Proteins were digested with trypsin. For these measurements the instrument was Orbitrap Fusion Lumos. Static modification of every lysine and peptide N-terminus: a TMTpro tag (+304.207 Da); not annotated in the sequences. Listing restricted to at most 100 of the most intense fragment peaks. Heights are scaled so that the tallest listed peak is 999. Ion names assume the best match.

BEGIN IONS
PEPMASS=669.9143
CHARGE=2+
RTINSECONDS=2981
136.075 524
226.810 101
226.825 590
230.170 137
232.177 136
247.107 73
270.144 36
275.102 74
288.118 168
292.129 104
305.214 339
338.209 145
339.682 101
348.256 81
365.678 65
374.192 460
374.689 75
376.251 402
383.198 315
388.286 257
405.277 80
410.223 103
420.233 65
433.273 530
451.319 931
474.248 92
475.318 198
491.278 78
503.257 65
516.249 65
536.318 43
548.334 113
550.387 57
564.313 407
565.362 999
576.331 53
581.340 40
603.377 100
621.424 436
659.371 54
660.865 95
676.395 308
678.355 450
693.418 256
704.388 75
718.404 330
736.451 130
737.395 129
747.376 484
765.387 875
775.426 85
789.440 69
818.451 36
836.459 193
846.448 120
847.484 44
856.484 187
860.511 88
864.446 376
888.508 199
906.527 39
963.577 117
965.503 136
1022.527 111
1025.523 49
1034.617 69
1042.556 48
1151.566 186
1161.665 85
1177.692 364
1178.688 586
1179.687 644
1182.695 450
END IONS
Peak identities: 451.319 [y1], 621.424 [y3], 736.451 [y4], 963.577 [y6], 376.251 [b1], 475.318 [b2], 603.377 [b3], 718.404 [b4], 775.426 [b5], 888.508 [b6], 847.484 [y5-NH3], 348.256 [a1], 860.511 [a6], 305.214 [tag ion]
Peptide call: AVQDGLK, probability 0.98
PTMs: only the fixed ones
Elemental formula: C47[13C]14H105N11[15N]4O17
Calculated monoisotopic mass: 1337.8164 Da
Precursor mass error: -1.8 ppm
Intensity explained: 22%
Observed mass: 1337.814 Da
Residues whose order the peaks leave open: none
Likely also present: QMNSVTGEYQNK (3+, m/z 669.69): 564.313 [b2], 565.362 [y2], 678.355 [b3], 693.418 [y3], 765.387 [b4], 856.484 [y4], 965.503 [b6], 1022.527 [b7], 1151.566 [b8]